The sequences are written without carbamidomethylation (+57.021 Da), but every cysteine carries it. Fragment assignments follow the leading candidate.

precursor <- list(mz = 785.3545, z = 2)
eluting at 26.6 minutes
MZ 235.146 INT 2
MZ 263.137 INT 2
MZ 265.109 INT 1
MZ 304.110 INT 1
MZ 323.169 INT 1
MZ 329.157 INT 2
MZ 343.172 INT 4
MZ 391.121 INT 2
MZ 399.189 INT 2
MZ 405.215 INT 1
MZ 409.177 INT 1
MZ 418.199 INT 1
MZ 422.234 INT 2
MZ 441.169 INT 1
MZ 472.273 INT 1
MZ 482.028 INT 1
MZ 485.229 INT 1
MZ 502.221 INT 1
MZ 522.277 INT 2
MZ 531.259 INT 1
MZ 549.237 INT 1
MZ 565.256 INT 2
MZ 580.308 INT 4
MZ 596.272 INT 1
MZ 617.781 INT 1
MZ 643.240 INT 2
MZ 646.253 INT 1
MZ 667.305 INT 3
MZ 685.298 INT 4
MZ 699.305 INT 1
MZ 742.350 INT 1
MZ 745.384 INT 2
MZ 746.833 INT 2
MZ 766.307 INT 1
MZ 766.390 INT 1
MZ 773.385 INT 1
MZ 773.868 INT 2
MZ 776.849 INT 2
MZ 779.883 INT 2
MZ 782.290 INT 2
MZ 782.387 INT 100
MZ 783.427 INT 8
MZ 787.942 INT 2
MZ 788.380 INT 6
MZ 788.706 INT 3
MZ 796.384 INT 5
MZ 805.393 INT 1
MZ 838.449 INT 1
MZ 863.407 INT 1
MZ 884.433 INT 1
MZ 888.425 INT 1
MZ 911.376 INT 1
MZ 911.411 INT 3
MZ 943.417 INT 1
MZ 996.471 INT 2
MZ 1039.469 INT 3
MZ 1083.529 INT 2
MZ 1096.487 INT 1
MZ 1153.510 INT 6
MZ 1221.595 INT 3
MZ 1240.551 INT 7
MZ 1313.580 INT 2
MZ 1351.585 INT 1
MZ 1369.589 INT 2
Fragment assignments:
- y(3), 422.234
- y(5), 580.308
- y(7), 796.384
- y(8), 911.411
- y(10), 1039.469
- y(11), 1096.487
- y(12), 1153.510
- y(13), 1240.551
- y(14), 1369.589
- y(14)++, 685.298
- y(3)-NH3, 405.215
- y(14)-H2O, 1351.585
- b(4)-H2O, 399.189
- prec-NH3++, 776.849
Assignment: SLESGGGADSEGTFQK
Estimated probability: 0.99
Calculated monoisotopic mass: 1568.6954 Da; Bonds covered: 9 of 15; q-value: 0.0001; Precursor neutral mass: 1568.694 Da

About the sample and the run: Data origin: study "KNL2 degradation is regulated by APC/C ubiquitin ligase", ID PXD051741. The biological source of the sample is Arabidopsis thaliana. The sample: extract: IgG bead affinity purification, in-gel tryptic digest. Digestion protease: trypsin. MS/MS acquired on maXis.